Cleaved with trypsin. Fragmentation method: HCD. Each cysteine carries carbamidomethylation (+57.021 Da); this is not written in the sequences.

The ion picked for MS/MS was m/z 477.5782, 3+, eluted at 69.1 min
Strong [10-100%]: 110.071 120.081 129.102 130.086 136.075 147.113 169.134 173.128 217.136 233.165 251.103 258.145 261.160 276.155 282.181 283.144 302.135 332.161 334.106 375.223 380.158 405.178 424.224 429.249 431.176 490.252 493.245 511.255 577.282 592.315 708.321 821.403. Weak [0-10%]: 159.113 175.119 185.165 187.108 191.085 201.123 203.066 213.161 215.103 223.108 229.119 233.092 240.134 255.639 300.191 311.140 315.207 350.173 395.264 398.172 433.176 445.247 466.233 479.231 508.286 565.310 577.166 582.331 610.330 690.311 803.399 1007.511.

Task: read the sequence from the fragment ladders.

The precursor's neutral mass is 1429.713 Da, given m/z 477.5782 and charge 3+.

y ladder from the C-terminus, baseline water + proton = 19.018:
y1 147.113: +128.095 = K
y2 276.155: +129.042 = E
y3 375.223: +99.068 = V
y4 490.252: +115.029 = D
y5 577.282: +87.030 = S
y6 708.321: +131.039 = M
y7 821.403: +113.082 = L/I
y9 1007.511: +186.108 = possibly S + V (order not shown)
MH+ minus the last y ion: 423.21 = an unresolved gap

Start at 1.007 (a proton) and follow the b series from the N-terminus:
b2 261.160: +260.153 = possibly F + L/I (order not shown)
b3 424.224: +163.064 = Y
b4 511.255: +87.031 = S
b5 610.330: +99.075 = V

From these steps alone: {260.153}YSVLMSDVEK. Each L may be isoleucine.

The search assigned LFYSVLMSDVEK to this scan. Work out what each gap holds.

- LF: calculated 260.152, observed 260.153
The whole peptide comes to 1429.716 Da, against 1429.713 measured.

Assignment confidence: 0.99
Explained peaks:
y6: 708.321
y5: 577.282
immonium F: 120.081
b2: 261.160
a2: 233.165
immonium Y: 136.075
b4-H2O: 493.245
y2: 276.155
y3: 375.223
y1-H2O: 129.102
y1: 147.113
y2-H2O: 258.145
y4: 490.252
internal LMS: 332.161
y7: 821.403
internal MSD: 334.106
internal FYS-H2O: 380.158
b5-H2O: 592.315
b4: 511.255
internal SVL-H2O: 282.181
y1-NH3: 130.086
internal FY-CO: 283.144
internal SDV: 302.135
internal YS: 251.103
internal SDVE: 431.176
b3: 424.224
internal FY: 311.140
internal SV: 187.108
internal SV-CO: 159.113
internal VE-CO: 201.123
internal SVL: 300.191
internal YS-H2O: 233.092
y6-H2O: 690.311
internal SD: 203.066
internal VE: 229.119
internal FYS: 398.172
internal MSDV: 433.176
y9: 1007.511
a5: 582.331
internal VL-CO: 185.165
internal YS-CO: 223.108
internal VL: 213.161
y7-H2O: 803.399
internal YSV: 350.173
internal DV: 215.103
b5: 610.330